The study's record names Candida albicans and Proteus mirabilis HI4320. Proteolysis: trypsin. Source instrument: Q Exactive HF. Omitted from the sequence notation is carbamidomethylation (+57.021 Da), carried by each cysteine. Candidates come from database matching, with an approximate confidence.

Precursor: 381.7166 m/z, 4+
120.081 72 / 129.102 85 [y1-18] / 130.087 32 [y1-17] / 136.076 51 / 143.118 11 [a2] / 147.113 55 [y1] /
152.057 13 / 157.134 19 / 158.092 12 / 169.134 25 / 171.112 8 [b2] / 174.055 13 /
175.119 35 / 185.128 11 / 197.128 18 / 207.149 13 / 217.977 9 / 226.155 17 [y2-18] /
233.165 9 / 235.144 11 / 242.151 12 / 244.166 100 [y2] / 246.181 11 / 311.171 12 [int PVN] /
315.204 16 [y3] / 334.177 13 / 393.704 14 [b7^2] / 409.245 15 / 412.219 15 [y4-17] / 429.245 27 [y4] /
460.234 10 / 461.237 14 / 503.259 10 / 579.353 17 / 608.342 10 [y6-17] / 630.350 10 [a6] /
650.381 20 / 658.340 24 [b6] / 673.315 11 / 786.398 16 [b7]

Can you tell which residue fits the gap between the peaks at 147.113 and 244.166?
Here the gap is 97.053, a match for proline (P) with its residue mass of 97.053.

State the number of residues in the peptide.
It has 14 residues.

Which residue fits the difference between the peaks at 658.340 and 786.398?
Peak-to-peak difference 128.058; matches glutamine (Q), residue mass 128.059.

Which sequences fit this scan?
LGVNHHQIPVNAPK (99%)

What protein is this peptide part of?
Catalase (katA, P42321, Proteus mirabilis), residues 345 to 358 (not unique: other genes encoding it, 1).

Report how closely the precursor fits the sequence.
Computed m/z 381.7165, giving +0.3 ppm error.